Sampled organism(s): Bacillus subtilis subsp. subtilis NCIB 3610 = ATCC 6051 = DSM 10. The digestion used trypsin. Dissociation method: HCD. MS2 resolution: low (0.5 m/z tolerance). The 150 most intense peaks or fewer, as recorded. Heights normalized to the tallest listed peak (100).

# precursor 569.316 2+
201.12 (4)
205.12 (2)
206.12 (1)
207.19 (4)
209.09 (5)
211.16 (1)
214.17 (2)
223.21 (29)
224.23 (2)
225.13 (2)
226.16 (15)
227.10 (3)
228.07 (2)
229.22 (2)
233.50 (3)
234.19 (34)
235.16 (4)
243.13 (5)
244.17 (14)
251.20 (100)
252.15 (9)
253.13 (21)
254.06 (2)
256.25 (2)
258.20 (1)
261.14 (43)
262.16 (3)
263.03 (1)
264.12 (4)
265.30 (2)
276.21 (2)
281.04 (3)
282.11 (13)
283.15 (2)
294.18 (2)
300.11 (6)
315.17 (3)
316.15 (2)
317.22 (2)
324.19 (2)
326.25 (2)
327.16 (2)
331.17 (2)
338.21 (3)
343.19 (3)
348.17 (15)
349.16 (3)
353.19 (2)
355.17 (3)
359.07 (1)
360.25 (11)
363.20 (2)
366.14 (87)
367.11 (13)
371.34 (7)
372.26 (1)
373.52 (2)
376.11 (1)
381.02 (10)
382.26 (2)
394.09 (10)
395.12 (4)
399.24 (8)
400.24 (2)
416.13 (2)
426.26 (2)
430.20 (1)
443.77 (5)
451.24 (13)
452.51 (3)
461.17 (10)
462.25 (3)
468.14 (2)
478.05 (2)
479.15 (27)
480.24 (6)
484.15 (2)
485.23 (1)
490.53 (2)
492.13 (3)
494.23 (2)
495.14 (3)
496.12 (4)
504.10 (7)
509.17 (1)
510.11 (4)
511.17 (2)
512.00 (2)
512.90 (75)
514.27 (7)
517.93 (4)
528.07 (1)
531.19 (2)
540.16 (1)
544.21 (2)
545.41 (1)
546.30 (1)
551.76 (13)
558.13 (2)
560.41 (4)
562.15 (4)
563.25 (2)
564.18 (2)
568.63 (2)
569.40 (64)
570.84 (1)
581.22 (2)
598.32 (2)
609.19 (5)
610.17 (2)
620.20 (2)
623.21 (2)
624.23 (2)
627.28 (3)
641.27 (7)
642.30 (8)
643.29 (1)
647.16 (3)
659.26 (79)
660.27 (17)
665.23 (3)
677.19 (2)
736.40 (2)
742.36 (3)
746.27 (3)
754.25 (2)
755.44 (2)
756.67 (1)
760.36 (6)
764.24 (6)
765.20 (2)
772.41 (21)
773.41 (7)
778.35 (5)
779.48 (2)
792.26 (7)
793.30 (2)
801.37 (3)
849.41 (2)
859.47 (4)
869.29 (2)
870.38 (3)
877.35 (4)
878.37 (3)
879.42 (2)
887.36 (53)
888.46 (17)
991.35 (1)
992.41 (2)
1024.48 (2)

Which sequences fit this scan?
LHDIPTTVNK [99%]

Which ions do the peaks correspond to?
223.21  a2
243.13  y2-H2O
244.17  y2-NH3
251.20  b2
261.14  y2
282.11  y5²⁺
338.21  a3
343.19  y3-NH3
348.17  b3-H2O
360.25  y3
366.14  b3
367.11  b3 isotope
451.24  a4
461.17  y4 or b4-H2O
479.15  b4
480.24  b4 isotope
512.90  y9²⁺
641.27  y6-H2O
642.30  y6-NH3
643.29  y6-NH3 isotope
659.26  y6
660.27  y6 isotope
677.19  b6
760.36  b7-H2O
772.41  y7
773.41  y7 isotope
778.35  b7
779.48  b7 isotope
859.47  b8-H2O
877.35  b8
878.37  b8 isotope
887.36  y8
888.46  y8 isotope
1024.48  y9